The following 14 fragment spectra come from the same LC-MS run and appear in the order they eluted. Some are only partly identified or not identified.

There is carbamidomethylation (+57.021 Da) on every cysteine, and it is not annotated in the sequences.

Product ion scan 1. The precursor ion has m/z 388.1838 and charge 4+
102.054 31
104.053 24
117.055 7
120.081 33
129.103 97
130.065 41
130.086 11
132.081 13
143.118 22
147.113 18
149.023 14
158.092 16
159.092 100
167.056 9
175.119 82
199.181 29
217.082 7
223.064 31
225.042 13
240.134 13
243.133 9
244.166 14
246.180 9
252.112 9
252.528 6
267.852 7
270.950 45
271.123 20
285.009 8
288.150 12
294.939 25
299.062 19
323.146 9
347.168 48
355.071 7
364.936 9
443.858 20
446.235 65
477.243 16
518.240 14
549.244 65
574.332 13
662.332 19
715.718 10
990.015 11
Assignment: MREEWDEKVGDR
Estimated confidence: highly likely, 90%
Calculated mass: 1548.6991 Da | Precursor mass error: +4.5 ppm | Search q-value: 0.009 | From protein: CobW C-terminal domain-containing protein (HMPREF9195_02029, A0AA87TE72) | Measured neutral mass: 1548.706 Da
Fragment annotation:
| m/z | ion |
|---|---|
| 175.119 | y1 |
| 347.168 | y3 |
| 446.235 | y4 |
| 574.332 | y5 |
| 288.150 | b2 |
| 158.092 | y1-NH3 |
| 271.123 | b2-NH3 |
| 102.054 | E immonium |
| 104.053 | M immonium |
| 159.092 | W immonium |

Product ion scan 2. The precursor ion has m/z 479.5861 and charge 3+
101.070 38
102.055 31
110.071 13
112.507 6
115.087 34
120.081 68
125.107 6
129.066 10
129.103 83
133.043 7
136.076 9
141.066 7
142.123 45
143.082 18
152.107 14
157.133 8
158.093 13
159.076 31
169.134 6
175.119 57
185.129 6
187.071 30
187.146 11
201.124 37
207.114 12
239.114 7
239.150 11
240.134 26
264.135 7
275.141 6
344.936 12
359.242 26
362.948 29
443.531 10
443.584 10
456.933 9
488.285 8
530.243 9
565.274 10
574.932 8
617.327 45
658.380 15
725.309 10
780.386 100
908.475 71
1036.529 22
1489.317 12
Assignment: LTGEQKYEEALR
Estimated confidence: almost certain, 99%
Calculated mass: 1435.7307 Da | Precursor mass error: +4.0 ppm | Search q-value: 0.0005 | From protein: 4Fe-4S ferredoxin-type domain-containing protein (HMPREF9195_02062, A0AA87TFS3) | Measured neutral mass: 1435.736 Da
Fragment annotation:
| m/z | ion |
|---|---|
| 175.119 | y1 |
| 359.242 | y3 |
| 488.285 | y4 |
| 617.327 | y5 |
| 780.386 | y6 |
| 908.475 | y7 |
| 158.093 | y1-NH3 |
| 187.146 | a2 |
| 101.070 | Q immonium |
| 102.055 | E immonium |
| 136.076 | Y immonium |

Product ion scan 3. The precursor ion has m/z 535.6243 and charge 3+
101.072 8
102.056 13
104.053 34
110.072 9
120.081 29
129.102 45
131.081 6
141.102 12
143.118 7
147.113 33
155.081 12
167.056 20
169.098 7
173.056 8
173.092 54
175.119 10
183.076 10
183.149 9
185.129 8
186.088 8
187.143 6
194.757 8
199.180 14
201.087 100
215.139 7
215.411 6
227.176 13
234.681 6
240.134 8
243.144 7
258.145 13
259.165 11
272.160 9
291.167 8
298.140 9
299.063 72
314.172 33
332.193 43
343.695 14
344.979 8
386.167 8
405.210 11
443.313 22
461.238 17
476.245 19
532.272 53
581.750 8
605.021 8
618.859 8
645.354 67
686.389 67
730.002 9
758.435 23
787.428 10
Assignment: TAVINQLDRFWNK
Estimated confidence: about even, 40%
Measured neutral mass: 1603.851 Da
Fragment annotation:
| m/z | ion |
|---|---|
| 147.113 | y1 |
| 131.081 | y2^2 |
| 173.092 | b2 |
| 272.160 | b3 |
| 129.102 | y1-H2O |
| 243.144 | y2-H2O |
| 155.081 | b2-H2O |
| 101.072 | Q immonium |
| 120.081 | F immonium |
Probably mixed in: EAILIAEGQK [z=2] - b2 201.087, b3 314.172, y3 332.193, y4 461.238, y5 532.272, y6 645.354, y7 758.435

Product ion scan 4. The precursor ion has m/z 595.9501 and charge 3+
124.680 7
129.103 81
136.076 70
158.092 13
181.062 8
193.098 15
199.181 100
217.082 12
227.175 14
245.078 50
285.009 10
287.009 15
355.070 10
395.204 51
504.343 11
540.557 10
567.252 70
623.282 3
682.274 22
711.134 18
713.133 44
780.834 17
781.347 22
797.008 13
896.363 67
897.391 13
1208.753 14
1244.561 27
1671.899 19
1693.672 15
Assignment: LLDEAGYKDVDGDGYR
Estimated confidence: highly likely, 90%
Calculated mass: 1784.8217 Da | Precursor mass error: +3.8 ppm | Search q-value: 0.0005 | From protein: Solute-binding protein family 5 domain-containing protein (HMPREF9195_01701, A0AA87NNS8) | Measured neutral mass: 1784.828 Da
Fragment annotation:
| m/z | ion |
|---|---|
| 395.204 | y3 |
| 567.252 | y5 |
| 682.274 | y6 |
| 781.347 | y7 |
| 1244.561 | y11 |
| 227.175 | b2 |
| 158.092 | y1-NH3 |
| 199.181 | a2 |
| 217.082 | internal DE-CO |
| 245.078 | internal DE |
| 136.076 | Y immonium |

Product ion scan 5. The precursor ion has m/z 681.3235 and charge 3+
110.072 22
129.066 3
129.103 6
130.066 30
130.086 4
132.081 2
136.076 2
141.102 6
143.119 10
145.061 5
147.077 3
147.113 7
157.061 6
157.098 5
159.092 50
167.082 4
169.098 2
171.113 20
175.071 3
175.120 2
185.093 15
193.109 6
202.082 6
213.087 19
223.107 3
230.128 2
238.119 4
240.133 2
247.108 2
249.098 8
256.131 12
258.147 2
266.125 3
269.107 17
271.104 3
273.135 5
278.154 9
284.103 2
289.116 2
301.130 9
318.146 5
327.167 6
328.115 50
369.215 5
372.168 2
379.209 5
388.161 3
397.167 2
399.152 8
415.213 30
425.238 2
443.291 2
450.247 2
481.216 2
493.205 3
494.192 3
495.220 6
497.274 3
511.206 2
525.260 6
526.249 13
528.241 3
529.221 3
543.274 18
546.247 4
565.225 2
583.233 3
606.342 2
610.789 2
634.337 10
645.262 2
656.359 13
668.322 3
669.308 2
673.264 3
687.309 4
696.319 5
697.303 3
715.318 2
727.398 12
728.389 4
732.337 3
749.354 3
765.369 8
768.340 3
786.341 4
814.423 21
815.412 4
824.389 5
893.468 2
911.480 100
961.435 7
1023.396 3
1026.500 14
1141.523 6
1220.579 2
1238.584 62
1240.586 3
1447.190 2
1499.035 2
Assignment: LGSSSNWAPDDPSAIQHMK isolated at M+1
Estimated confidence: highly likely, 90%
Calculated mass: 2039.9371 Da | Measured neutral mass: 2040.949 Da (M+1 peak)
Fragment annotation:
| m/z | ion |
|---|---|
| 147.113 | y1 |
| 278.154 | y2 |
| 415.213 | y3 |
| 543.274 | y4 |
| 656.359 | y5 |
| 727.398 | y6 |
| 814.423 | y7 |
| 911.480 | y8 |
| 1026.500 | y9 |
| 1141.523 | y10 |
| 1238.584 | y11 |
| 171.113 | b2 |
| 258.147 | b3 |
| 546.247 | b6 |
| 732.337 | b7 |
| 129.103 | y1-H2O |
| 130.086 | y1-NH3 |
| 525.260 | y4-H2O |
| 526.249 | y4-NH3 |
| 893.468 | y8-H2O |
| 1220.579 | y11-H2O |
| 610.789 | y11-H2O^2 |
| 240.133 | b3-H2O |
| 327.167 | b4-H2O |
| 528.241 | b6-H2O |
| 529.221 | b6-NH3 |
| 715.318 | b7-NH3 |
| 786.341 | b8-NH3 |
| 143.119 | a2 |
| 141.102 | internal AP-CO |
| 145.061 | internal GS |
| 147.077 | internal SS-CO |
| 157.061 | internal SS-H2O |
| 157.098 | internal PS-CO |
| 167.082 | internal PS-H2O |
| 169.098 | internal AP |
| 175.071 | internal SS |
| 185.093 | internal PS |
| 202.082 | internal SN |
| 213.087 | internal PD |
| 238.119 | internal PSA-H2O |
| 256.131 | internal PSA |
| 266.125 | internal QH |
| 269.107 | internal HM |
| 271.104 | internal SSN-H2O |
| 273.135 | internal NW-CO |
| 289.116 | internal SSN |
| 301.130 | internal NW |
| 328.115 | internal PDD |
| 369.215 | internal PSAI |
| 372.168 | internal NWA |
| 379.209 | internal IQH |
| 388.161 | internal SNW |
| 397.167 | internal QHM |
| 399.152 | internal APDD |
| 450.247 | internal AIQH |
| 497.274 | internal PSAIQ |
| 583.233 | internal PDDPSA |
| 634.337 | internal PSAIQH |
| 110.072 | H immonium |
| 159.092 | W immonium |

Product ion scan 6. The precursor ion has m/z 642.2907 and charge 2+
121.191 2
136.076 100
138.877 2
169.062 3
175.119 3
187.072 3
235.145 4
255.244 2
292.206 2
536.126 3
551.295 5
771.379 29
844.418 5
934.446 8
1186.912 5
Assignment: AEMNISSNDFR
Estimated confidence: about even, 45%
Measured neutral mass: 1282.567 Da
Fragment annotation:
| m/z | ion |
|---|---|
| 175.119 | y1 |
| 934.446 | y8-H2O |

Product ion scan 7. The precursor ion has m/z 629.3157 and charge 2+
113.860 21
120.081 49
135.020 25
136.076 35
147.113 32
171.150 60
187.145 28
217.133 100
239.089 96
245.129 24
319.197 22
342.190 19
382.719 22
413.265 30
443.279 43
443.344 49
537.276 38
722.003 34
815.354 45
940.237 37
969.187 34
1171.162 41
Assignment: VVPFYDSMTAK
Estimated confidence: highly likely, 90%
Calculated mass: 1256.6111 Da | Precursor mass error: +4.6 ppm | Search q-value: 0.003 | Measured neutral mass: 1256.617 Da
Fragment annotation:
| m/z | ion |
|---|---|
| 147.113 | y1 |
| 319.197 | y3 |
| 537.276 | y5 |
| 815.354 | y7 |
| 171.150 | a2 |
| 120.081 | F immonium |
| 136.076 | Y immonium |

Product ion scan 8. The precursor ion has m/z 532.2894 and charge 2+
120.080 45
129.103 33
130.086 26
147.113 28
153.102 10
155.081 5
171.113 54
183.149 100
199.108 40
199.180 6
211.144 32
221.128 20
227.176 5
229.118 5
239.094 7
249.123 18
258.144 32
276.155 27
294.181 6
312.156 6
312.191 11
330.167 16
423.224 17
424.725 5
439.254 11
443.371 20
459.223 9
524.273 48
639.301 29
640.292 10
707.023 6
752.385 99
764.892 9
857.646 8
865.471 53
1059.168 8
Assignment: TPLLDTFEK
Estimated confidence: almost certain, 99%
Calculated mass: 1062.5597 Da | Precursor mass error: +4.2 ppm | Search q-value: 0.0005 | From protein: Extracellular solute-binding protein (HMPREF9195_01649, A0AA87TEN7) | Measured neutral mass: 1062.564 Da
Fragment annotation:
| m/z | ion |
|---|---|
| 147.113 | y1 |
| 276.155 | y2 |
| 423.224 | y3 |
| 524.273 | y4 |
| 639.301 | y5 |
| 752.385 | y6 |
| 865.471 | y7 |
| 199.108 | b2 |
| 312.191 | b3 |
| 129.103 | y1-H2O |
| 130.086 | y1-NH3 |
| 258.144 | y2-H2O |
| 424.725 | y7-NH3^2 |
| 294.181 | b3-H2O |
| 171.113 | a2 |
| 183.149 | internal PL-CO |
| 199.180 | internal LL-CO |
| 211.144 | internal PL |
| 221.128 | internal TF-CO |
| 227.176 | internal LL |
| 229.118 | internal LD |
| 249.123 | internal TF |
| 312.156 | internal LDT-H2O |
| 330.167 | internal LDT |
| 439.254 | internal PLLD |
| 120.080 | F immonium |

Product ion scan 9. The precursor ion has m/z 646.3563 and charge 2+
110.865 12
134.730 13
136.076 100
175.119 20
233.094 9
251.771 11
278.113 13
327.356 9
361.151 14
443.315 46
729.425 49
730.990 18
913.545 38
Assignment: YNTAIAQELIR
Estimated confidence: highly likely, 90%
Calculated mass: 1290.6932 Da | Precursor mass error: +3.7 ppm | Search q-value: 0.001 | From protein: DUF4015 domain-containing protein (HMPREF9195_00373, A0AA87NNQ7) | Measured neutral mass: 1290.698 Da
Fragment annotation:
| m/z | ion |
|---|---|
| 175.119 | y1 |
| 729.425 | y6 |
| 913.545 | y8 |
| 278.113 | b2 |
| 361.151 | b3-H2O |
| 136.076 | Y immonium |

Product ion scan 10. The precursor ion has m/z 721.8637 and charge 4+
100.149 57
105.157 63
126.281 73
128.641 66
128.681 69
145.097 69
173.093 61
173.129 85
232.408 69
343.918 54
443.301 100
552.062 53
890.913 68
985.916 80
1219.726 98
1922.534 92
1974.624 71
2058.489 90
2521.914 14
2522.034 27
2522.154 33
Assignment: unassigned
Measured neutral mass: 2883.426 Da

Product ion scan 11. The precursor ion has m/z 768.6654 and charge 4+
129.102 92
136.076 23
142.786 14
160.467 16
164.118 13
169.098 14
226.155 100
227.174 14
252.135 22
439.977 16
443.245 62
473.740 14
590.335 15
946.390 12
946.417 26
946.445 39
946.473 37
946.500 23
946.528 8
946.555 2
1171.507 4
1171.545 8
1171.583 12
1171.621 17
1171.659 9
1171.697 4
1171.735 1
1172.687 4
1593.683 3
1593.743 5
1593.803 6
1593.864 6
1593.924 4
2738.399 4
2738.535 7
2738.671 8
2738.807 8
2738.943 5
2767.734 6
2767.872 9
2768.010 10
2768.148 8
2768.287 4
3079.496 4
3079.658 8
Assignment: ETVLKGEEVPATASVILYPKPGSDISTNR
Estimated confidence: about even, 60%
Measured neutral mass: 3070.632 Da
Fragment annotation:
| m/z | ion |
|---|---|
| 590.335 | y5 |
| 946.473 | y9 |
| 473.740 | y9^2 |
| 1171.621 | y11 |
| 136.076 | Y immonium |

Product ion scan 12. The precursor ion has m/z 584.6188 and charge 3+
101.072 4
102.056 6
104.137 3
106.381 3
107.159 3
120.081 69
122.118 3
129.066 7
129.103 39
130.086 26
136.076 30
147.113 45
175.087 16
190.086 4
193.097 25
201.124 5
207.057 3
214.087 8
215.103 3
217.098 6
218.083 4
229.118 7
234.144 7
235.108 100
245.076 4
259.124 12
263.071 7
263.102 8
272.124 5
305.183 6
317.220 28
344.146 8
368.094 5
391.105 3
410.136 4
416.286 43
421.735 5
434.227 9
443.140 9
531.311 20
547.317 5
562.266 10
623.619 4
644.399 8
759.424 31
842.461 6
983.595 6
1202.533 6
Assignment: GYIDEEGAEQIIEASK
Estimated confidence: highly likely, 90%
Calculated mass: 1750.8261 Da | Precursor mass error: +4.8 ppm | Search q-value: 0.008 | From protein: Glutaconyl-CoA decarboxylase subunit alpha (HMPREF9195_01433, A0AA87TER5) | Measured neutral mass: 1750.835 Da
Fragment annotation:
| m/z | ion |
|---|---|
| 147.113 | y1 |
| 234.144 | y2 |
| 305.183 | y3 |
| 434.227 | y4 |
| 547.317 | y5 |
| 129.103 | y1-H2O |
| 130.086 | y1-NH3 |
| 193.097 | a2 |
| 101.072 | Q immonium |
| 102.056 | E immonium |
| 136.076 | Y immonium |
Probably mixed in: DFM[+15.9949]DLDVGLK [z=2] - b2 263.102, y3 317.220, y4 416.286, y6 644.399, y7 759.424

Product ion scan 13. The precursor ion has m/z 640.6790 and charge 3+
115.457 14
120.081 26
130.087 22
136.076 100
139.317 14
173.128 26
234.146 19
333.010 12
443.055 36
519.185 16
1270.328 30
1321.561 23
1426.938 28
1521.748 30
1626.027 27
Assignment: no reliable match
Measured neutral mass: 1919.015 Da

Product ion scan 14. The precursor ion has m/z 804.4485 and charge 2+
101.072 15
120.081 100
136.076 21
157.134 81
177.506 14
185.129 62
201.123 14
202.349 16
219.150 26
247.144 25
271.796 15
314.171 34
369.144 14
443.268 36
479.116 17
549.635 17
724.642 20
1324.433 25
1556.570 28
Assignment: no confident match
Measured neutral mass: 1606.882 Da

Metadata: The protease used was trypsin. Acquired on Q Exactive.